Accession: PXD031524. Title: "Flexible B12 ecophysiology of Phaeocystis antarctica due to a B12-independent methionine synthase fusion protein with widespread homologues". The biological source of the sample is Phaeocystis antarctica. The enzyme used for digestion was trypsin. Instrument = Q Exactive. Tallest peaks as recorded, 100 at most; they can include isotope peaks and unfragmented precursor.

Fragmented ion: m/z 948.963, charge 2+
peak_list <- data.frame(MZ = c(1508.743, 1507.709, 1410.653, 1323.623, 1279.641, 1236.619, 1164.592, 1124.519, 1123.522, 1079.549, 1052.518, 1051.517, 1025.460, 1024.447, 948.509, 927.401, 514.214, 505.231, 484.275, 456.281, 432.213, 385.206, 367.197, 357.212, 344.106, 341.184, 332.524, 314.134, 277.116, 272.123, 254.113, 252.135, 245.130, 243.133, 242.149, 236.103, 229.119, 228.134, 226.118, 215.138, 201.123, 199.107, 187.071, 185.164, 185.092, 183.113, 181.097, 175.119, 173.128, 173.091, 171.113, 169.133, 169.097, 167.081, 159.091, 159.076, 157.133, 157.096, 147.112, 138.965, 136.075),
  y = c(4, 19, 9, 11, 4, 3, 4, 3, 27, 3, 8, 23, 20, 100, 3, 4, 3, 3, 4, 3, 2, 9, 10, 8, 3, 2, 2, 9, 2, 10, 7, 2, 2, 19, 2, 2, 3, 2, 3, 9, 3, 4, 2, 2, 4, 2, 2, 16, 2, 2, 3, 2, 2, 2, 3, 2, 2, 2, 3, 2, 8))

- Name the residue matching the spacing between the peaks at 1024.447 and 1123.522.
  Delta = 99.075; match: valine (V) (residue mass 99.068).

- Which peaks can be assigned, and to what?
  y1 (175.12); y4 (505.23); y7 (927.40); y8 (1024.45); y9 (1123.52); y10 (1236.62); y11 (1323.62); y12 (1410.65); y13 (1507.71); b2 (243.13); a2 (215.14); int PS-CO (157.10); int PS-H2O (167.08); int SI-CO (173.13); int SI-H2O (183.11); int PS (185.09); int SI (201.12); int PSS-H2O (254.11); int PSS (272.12); int EF (277.12); int PSSI (385.21); int PSSIV (484.28); Imm-Y (136.08); y9 isotope (1124.52)

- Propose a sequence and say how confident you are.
  LEFPSSIVPMYQNTDR, 99%